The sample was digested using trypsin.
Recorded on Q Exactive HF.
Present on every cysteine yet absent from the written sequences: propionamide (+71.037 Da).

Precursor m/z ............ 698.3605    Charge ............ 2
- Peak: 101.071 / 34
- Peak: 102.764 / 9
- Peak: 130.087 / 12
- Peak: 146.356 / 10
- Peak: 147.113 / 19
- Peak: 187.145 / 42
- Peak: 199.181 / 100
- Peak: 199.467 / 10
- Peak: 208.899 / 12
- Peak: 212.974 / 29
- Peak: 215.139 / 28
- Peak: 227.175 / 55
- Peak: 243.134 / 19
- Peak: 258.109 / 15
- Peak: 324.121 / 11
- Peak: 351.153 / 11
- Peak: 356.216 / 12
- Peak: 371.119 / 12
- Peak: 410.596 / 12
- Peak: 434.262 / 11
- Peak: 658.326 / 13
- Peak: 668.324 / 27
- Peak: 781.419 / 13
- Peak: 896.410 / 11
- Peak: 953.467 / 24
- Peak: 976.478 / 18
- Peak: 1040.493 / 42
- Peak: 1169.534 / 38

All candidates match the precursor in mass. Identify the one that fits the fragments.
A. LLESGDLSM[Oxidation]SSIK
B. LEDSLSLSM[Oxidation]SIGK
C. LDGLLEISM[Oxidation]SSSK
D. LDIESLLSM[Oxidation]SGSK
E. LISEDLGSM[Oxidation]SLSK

The peptide is LLESGDLSM[Oxidation]SSIK (A). Matches among the b and y ions: 9 for A, 2 for B, 1 for C, 1 for D and 6 for E.

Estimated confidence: 90%
Peak assignments:
147.113	y1 +K
434.262	y4 +SSI
668.324	y6 +SM[Oxidation]
781.419	y7 +L
953.467	y9 +GD
1040.493	y10 +S
1169.534	y11 +E
227.175	b2 +LL
356.216	b3 +E
130.087	y1-17
199.181	a2
215.139	int. LE-28
243.134	int. LE